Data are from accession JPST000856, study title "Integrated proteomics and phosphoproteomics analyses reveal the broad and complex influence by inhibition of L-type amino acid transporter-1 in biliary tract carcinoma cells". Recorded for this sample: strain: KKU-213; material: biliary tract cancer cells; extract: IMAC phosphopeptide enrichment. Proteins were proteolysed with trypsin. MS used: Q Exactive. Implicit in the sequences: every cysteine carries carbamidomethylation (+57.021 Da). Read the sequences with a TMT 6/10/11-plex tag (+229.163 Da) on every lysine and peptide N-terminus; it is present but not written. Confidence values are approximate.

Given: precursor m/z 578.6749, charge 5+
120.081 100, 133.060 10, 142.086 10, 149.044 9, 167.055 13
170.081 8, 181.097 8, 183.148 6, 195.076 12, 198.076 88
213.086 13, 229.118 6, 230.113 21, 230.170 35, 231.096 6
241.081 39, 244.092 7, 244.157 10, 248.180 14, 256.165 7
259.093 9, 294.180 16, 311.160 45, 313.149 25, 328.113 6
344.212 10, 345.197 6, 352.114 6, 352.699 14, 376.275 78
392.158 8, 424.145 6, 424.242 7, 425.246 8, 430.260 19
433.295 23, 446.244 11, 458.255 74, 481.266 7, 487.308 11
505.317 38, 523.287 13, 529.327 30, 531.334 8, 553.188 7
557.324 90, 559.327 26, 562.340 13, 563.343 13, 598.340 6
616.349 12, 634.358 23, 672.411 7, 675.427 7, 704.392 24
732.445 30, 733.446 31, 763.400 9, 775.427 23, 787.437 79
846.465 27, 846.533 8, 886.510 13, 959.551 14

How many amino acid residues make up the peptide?
Residue count: 21.

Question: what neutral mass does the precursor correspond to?
That works out to 2888.338 Da: (m/z − 1.00728) × 5.

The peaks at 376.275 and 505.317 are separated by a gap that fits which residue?
The distance between the peaks is 129.042, which fits the residue mass of glutamate (E), 129.043.

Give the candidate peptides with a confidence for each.
GGNVFAALIQDQS[Phospho]EEEEEEEK
Posterior probability: 0.99

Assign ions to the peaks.
120.081: immonium F
557.324: b4
376.275: y1
458.255: b3
241.081: internal-EE-18
505.317: y2
230.170: whole tag
529.327: a4
846.465: b7
704.392: b5
775.427: b6
634.358: y3
430.260: a3
959.551: b8
616.349: y3-18
487.308: y2-18
344.212: b2
244.157: y2-18^2
259.093: internal-EE
763.400: y4
244.092: internal-QD
256.165: internal-AAL
231.096: internal-EE-28

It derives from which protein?
ATP-binding cassette sub-family F member 1 (ABCF1, Q8NE71), residues 128 to 148.

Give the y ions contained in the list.
y1, y2, y3 and y4.

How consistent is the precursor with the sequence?
+0.4 ppm, based on a calculated m/z of 578.6747.

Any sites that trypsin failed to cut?
Missed cleavages: none.